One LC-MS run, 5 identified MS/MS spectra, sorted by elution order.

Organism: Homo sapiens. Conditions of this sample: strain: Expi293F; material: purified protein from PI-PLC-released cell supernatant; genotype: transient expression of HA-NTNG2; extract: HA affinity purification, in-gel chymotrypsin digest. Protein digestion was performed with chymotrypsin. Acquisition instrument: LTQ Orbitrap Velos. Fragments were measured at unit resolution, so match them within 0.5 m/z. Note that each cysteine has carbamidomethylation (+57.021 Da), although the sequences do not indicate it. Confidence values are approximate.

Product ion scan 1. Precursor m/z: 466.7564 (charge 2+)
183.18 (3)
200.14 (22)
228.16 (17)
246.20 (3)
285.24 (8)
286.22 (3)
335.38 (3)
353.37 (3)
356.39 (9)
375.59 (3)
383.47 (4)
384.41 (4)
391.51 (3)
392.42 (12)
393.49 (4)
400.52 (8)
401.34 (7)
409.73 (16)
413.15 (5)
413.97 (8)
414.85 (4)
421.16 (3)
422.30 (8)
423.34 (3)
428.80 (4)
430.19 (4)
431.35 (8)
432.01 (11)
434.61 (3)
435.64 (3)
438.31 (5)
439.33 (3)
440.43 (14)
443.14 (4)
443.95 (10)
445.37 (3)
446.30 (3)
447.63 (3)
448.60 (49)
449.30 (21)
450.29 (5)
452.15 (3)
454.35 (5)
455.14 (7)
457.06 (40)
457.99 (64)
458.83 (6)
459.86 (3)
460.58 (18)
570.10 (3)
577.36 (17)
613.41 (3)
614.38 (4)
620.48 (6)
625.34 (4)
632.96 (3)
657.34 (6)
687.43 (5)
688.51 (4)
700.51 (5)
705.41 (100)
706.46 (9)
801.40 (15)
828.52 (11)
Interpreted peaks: 200.14 [a2] | 228.16 [b2] | 356.39 [b3] | 409.73 [y7++] | 449.30 [y4] | 450.29 [y4 isotope] | 457.99 [precursor-H2O++] | 577.36 [y5] | 613.41 [b5] | 687.43 [y6-H2O] | 700.51 [b6] | 705.41 [y6] | 706.46 [y6 isotope] | 801.40 [b7]
Peptide: NIQKESTL
Certainty: 0.95
Could also be: n/a
Calculated mass: 931.4975 Da
Precursor error: +0.8 ppm
Bonds covered: 7 of 7

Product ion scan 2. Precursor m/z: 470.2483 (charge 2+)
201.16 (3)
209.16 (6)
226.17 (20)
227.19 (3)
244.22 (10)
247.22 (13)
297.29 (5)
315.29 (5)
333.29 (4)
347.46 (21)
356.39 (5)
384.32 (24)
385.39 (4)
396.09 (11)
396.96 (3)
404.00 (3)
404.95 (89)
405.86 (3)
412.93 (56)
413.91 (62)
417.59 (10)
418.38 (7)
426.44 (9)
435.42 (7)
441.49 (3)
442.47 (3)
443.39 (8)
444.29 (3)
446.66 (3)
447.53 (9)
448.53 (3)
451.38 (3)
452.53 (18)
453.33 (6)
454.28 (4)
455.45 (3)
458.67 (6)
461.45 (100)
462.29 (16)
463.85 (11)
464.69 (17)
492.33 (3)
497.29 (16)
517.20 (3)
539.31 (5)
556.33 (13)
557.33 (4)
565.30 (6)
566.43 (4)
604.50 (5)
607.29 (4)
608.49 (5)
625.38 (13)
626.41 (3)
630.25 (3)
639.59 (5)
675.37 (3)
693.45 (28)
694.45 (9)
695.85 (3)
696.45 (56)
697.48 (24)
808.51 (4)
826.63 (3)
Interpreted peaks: 226.17 [b2-H2O] | 244.22 [b2] | 247.22 [y2] | 297.29 [b3-H2O] | 315.29 [b3] | 347.46 [b6++] | 384.32 [y3] | 385.39 [y3 isotope] | 404.95 [b7++] | 412.93 [y7++] | 443.39 [b4] | 444.29 [b4 isotope] | 461.45 [precursor-H2O++] | 497.29 [y4] | 539.31 [b5-NH3] | 556.33 [b5] | 557.33 [b5 isotope] | 625.38 [y5] | 626.41 [y5 isotope] | 675.37 [b6-H2O] | 693.45 [b6] | 694.45 [b6 isotope] | 696.45 [y6] | 697.48 [y6 isotope] | 808.51 [b7]
Peptide: DKAQIHDL
Certainty: 0.98
Could also be: n/a
Calculated mass: 938.4821 Da
Precursor error: -0.1 ppm
Bonds covered: 7 of 7
Protein: Heat shock 70 kDa protein 1A (HSPA1A, P0DMV8)
Position in protein: 327-334

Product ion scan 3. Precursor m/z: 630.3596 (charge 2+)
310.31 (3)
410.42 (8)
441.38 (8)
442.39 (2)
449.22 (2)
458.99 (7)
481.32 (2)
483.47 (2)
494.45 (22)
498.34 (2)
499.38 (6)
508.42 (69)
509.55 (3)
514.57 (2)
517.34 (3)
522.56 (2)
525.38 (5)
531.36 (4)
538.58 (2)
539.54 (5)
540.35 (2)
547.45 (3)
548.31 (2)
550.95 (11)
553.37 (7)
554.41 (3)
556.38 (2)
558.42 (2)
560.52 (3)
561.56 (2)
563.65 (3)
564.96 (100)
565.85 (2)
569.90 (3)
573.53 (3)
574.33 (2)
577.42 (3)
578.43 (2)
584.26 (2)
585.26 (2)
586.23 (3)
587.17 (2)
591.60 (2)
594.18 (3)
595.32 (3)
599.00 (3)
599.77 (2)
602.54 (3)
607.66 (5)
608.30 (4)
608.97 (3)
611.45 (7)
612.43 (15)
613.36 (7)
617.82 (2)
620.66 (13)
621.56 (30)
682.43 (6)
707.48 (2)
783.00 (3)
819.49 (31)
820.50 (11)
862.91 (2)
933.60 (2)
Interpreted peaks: 310.31 [b3-NH3] | 410.42 [b7++] | 441.38 [y4] | 442.39 [y4 isotope] | 508.42 [b9++] | 553.37 [b5] | 554.41 [b5 isotope] | 564.96 [b10++] | 621.56 [precursor-H2O++] | 682.43 [b6] | 819.49 [b7] | 820.50 [b7 isotope] | 933.60 [y8]
Peptide: RVAPEEHPVLL
Certainty: 0.95
Could also be: n/a
Calculated mass: 1258.7034 Da
Precursor error: +1.0 ppm
Bonds covered: 6 of 10

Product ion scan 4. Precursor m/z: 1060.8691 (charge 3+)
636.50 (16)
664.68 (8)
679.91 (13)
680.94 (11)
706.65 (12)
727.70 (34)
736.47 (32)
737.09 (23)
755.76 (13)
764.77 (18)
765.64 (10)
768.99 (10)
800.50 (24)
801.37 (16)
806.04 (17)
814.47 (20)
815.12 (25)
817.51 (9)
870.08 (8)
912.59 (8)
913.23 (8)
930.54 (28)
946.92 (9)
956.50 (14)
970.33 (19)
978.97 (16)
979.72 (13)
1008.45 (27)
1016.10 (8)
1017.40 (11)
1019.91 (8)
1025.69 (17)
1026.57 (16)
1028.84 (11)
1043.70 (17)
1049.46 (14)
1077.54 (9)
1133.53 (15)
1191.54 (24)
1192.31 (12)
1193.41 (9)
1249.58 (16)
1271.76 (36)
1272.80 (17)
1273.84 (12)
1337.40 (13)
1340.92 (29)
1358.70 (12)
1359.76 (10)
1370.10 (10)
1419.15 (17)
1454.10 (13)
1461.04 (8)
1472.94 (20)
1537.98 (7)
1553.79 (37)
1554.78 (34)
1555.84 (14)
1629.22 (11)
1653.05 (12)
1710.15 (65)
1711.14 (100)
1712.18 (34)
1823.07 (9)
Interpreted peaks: 636.50 [b11++] | 679.91 [b12++] | 736.47 [b13++] | 800.50 [y9] | 814.47 [b15++] | 912.59 [b17++] | 1028.84 [y11] | 1077.54 [b20++] | 1191.54 [b22++] | 1271.76 [b11] | 1272.80 [b11 isotope] | 1340.92 [b25++] | 1358.70 [b12] | 1359.76 [b12 isotope] | 1472.94 [b29-H2O++] | 1553.79 [y16] | 1554.78 [y16 isotope] | 1653.05 [y17] | 1710.15 [y18] | 1823.07 [y19]
Peptide: DETYPDPVRVVSIGVPVSELLDDPSGPAGSL
Certainty: 0.90
Could also be: n/a
Calculated mass: 3179.5874 Da
Precursor error: -0.6 ppm
Bonds covered: 9 of 30
Protein: Alanine--tRNA ligase, cytoplasmic (AARS1, P49588)
Position in protein: 687-717

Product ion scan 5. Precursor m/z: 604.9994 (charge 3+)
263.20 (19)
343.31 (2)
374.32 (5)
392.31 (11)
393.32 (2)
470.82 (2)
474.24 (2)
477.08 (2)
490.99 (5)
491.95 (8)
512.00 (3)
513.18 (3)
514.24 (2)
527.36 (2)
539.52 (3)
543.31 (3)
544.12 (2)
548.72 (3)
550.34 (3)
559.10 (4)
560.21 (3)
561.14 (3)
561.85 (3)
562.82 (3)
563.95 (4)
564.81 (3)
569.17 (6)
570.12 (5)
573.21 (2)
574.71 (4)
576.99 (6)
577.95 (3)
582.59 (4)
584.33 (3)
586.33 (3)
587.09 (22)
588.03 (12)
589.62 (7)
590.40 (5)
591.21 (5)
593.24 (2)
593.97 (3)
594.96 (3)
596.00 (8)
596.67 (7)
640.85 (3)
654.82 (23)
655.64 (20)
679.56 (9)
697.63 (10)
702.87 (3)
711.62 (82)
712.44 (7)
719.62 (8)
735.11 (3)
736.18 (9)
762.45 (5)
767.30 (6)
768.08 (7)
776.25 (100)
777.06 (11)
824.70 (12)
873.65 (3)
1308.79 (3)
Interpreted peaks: 263.20 [y2] | 343.31 [b3] | 392.31 [y3] | 393.32 [y3 isotope] | 470.82 [b8++] | 527.36 [b9++] | 586.33 [y5-H2O] | 654.82 [b11++] | 679.56 [y11++] | 711.62 [b12++] | 736.18 [y12++] | 776.25 [b13++] | 824.70 [b14++] | 873.65 [y7] | 1308.79 [b11]
Peptide: DNLLEQNLIRVIEPF
Certainty: 0.98
Could also be: n/a
Calculated mass: 1811.9781 Da
Precursor error: -1.0 ppm
Bonds covered: 8 of 14
Protein: 26S proteasome non-ATPase regulatory subunit 11 (PSMD11, O00231)
Position in protein: 328-342